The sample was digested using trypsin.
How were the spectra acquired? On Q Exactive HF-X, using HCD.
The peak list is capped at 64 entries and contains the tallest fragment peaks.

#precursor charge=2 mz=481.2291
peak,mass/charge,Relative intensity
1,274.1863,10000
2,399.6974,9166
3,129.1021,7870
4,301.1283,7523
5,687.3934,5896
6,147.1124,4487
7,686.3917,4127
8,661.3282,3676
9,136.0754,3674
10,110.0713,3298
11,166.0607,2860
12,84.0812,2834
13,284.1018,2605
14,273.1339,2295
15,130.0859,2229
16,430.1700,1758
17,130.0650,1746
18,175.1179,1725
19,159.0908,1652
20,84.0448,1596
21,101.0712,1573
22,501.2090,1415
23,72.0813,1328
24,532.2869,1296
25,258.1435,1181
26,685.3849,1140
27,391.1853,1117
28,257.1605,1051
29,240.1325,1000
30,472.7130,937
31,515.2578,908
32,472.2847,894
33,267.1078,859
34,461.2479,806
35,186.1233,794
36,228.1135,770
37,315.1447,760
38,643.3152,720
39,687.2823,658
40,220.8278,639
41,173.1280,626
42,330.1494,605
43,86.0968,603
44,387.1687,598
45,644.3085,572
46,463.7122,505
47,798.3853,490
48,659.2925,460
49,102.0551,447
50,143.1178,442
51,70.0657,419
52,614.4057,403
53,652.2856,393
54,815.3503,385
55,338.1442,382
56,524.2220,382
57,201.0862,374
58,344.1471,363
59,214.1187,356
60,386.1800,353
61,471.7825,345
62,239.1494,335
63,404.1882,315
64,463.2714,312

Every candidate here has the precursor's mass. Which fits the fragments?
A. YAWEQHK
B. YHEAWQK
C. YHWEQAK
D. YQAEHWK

The peptide is YHEAWQK (B).

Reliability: 0.99
Labelled peaks:
mz,ion
84.0448,immonium E-H2O
84.0812,immonium K-NH3
101.0712,immonium Q
102.0551,immonium E
110.0713,immonium H
129.1021,y1-H2O
130.0859,y1-NH3
136.0754,immonium Y
147.1124,y1
159.0908,immonium W
201.0862,int(EA)
257.1605,y2-H2O
258.1435,y2-NH3
267.1078,int(HE)
273.1339,a2
301.1283,b2
315.1447,int(WQ)
338.1442,int(HEA)
344.1471,b5++
386.1800,int(AWQ)
391.1853,y6-NH3++
399.6974,y6++
430.1700,b3
461.2479,y3
472.7130,precursor-NH3++
501.2090,b4
515.2578,y4-NH3
524.2220,int(HEAW)
532.2869,y4
643.3152,y5-H2O
644.3085,y5-NH3
659.2925,a5
661.3282,y5
687.2823,b5
798.3853,y6
815.3503,b6